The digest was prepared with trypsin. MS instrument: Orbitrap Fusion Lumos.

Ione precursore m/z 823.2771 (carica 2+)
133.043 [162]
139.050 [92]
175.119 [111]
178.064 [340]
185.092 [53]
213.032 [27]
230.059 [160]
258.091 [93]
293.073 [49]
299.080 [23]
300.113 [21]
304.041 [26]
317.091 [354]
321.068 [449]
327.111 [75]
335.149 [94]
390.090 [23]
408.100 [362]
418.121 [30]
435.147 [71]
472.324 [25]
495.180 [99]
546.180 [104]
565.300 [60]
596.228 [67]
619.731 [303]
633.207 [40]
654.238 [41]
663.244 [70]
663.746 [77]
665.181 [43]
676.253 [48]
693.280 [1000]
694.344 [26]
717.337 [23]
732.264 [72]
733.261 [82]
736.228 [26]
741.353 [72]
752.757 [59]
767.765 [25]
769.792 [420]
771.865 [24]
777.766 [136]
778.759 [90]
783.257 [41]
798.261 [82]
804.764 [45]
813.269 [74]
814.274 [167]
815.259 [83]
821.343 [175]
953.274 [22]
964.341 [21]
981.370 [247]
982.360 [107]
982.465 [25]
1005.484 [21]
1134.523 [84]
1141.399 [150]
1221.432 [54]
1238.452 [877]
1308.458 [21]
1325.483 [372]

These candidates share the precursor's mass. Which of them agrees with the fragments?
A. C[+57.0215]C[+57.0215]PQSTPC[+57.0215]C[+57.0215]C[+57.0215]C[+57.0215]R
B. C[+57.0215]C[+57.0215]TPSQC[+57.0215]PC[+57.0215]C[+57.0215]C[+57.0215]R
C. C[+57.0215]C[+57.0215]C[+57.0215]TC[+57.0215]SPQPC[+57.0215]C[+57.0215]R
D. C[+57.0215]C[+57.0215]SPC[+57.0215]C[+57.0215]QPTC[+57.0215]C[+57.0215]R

It is D, C[+57.0215]C[+57.0215]SPC[+57.0215]C[+57.0215]QPTC[+57.0215]C[+57.0215]R. Matched b and y ion counts: 9 for A, 6 for B, 6 for C and 16 for D.

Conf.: 99%
Fragment assignments: 133.043 a(1) | 175.119 y(1) | 185.092 int SP | 258.091 int PC[+57.0215] | 293.073 a(2) | 321.068 b(2) | 335.149 y(2) | 390.090 b(3)-H2O | 408.100 b(3) | 418.121 int PC[+57.0215]C[+57.0215] | 495.180 y(3) | 546.180 int PC[+57.0215]C[+57.0215]Q | 596.228 y(4) | 619.731 y(9)^2 | 654.238 y(10)-H2O^2 | 663.244 y(10)^2 | 663.746 y(10)^2 M+1 | 665.181 b(5) | 676.253 y(5)-NH3 | 693.280 y(5) | 814.274 parent-H2O^2 | 821.343 y(6) | 953.274 b(7) | 964.341 y(7)-NH3 | 981.370 y(7) | 1141.399 y(8) | 1221.432 y(9)-NH3 | 1238.452 y(9) | 1308.458 y(10)-NH3 | 1325.483 y(10)